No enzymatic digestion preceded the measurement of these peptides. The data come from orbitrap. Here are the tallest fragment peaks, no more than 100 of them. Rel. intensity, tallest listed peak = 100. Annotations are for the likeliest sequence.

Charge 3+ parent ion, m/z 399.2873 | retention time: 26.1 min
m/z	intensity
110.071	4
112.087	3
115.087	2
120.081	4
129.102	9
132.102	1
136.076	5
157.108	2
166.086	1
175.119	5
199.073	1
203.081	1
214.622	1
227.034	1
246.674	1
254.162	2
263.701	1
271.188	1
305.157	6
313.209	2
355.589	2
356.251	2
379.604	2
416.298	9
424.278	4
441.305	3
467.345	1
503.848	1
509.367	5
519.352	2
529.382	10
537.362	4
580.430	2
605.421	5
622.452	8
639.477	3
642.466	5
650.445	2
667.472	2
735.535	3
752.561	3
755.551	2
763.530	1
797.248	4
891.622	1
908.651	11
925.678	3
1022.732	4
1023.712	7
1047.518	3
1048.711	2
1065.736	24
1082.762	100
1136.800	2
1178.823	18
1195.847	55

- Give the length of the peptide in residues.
  9 residues.

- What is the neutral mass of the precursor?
  It is 1194.840 Da, since (m/z − 1.00728) × 3 gives that value.

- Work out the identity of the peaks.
  m/z 132.102: y1
m/z 416.298: y3
m/z 529.382: y4
m/z 642.466: y5
m/z 755.551: y6
m/z 313.209: b2
m/z 157.108: b2++
m/z 441.305: b3
m/z 667.472: b5
m/z 908.651: b7
m/z 424.278: b3-NH3
m/z 537.362: b4-NH3
m/z 650.445: b5-NH3
m/z 763.530: b6-NH3
m/z 891.622: b7-NH3
m/z 639.477: a5
m/z 1195.847: prec
m/z 112.087: imm R-NH3

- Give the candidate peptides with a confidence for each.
  RRKLLIKRL (confidence 99%)

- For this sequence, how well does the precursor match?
  The deviation from the calculated m/z of 399.2873 is 0.0 ppm.

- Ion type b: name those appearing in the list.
  b2, b3, b5 and b7.

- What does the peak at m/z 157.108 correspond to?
  Assignment for m/z 157.108: b2++, i.e. the first 2 residues (RR), charge 2+.